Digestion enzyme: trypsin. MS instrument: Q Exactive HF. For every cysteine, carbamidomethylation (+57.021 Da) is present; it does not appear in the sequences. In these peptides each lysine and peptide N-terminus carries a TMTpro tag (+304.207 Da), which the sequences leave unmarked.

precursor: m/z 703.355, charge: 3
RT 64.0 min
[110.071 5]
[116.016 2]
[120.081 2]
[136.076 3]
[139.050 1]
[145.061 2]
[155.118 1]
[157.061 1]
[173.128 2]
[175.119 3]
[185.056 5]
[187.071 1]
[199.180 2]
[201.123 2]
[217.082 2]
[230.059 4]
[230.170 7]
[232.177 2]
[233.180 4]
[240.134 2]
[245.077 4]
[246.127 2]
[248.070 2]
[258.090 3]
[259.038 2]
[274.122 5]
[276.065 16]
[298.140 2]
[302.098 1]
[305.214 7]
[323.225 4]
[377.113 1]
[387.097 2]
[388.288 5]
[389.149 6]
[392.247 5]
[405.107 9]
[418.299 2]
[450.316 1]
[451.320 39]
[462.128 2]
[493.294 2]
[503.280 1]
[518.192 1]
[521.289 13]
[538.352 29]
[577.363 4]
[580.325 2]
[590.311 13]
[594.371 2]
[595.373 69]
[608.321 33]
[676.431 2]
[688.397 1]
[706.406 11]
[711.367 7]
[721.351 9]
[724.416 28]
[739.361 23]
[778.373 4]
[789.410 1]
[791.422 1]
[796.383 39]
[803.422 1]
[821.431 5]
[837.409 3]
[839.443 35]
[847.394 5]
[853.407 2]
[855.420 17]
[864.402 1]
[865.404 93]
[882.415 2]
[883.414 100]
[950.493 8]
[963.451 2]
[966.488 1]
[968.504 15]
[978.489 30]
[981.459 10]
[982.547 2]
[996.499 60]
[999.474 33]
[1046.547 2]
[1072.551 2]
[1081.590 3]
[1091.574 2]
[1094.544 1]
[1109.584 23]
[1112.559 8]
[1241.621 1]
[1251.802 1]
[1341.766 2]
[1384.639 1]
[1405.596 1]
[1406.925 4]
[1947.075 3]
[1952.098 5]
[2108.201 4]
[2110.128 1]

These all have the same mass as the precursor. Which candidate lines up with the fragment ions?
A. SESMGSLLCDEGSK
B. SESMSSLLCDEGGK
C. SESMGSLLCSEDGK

SESMGSLLCDEGSK, candidate A. Compare the matched b and y ions: 16 for A, 5 for B and 12 for C.

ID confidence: confident, 99%
Annotated peaks:
m/z 451.320: y_1+
m/z 538.352: y_2+
m/z 595.373: y_3+
m/z 724.416: y_4+
m/z 839.443: y_5+
m/z 999.474: y_6+
m/z 1112.559: y_7+
m/z 392.247: b_1+
m/z 521.289: b_2+
m/z 608.321: b_3+
m/z 739.361: b_4+
m/z 796.383: b_5+
m/z 883.414: b_6+
m/z 996.499: b_7+
m/z 1109.584: b_8+
m/z 1384.639: b_10+
m/z 577.363: y_3-H2O+
m/z 706.406: y_4-H2O+
m/z 821.431: y_5-H2O+
m/z 981.459: y_6-H2O+
m/z 1094.544: y_7-H2O+
m/z 503.280: b_2-H2O+
m/z 590.311: b_3-H2O+
m/z 721.351: b_4-H2O+
m/z 778.373: b_5-H2O+
m/z 865.404: b_6-H2O+
m/z 978.489: b_7-H2O+
m/z 1091.574: b_8-H2O+
m/z 493.294: a_2+
m/z 580.325: a_3+
m/z 711.367: a_4+
m/z 855.420: a_6+
m/z 968.504: a_7+
m/z 1081.590: a_8+
m/z 145.061: internal GS
m/z 173.128: internal SL-CO
m/z 187.071: internal EG
m/z 201.123: internal SL
m/z 217.082: internal ES
m/z 245.077: internal DE
m/z 246.127: internal LC-CO
m/z 248.070: internal CD-CO
m/z 274.122: internal LC
m/z 276.065: internal CD
m/z 302.098: internal DEG
m/z 387.097: internal CDE-H2O
m/z 389.149: internal LCD
m/z 405.107: internal CDE
m/z 462.128: internal CDEG
m/z 518.192: internal LCDE
m/z 305.214: whole tag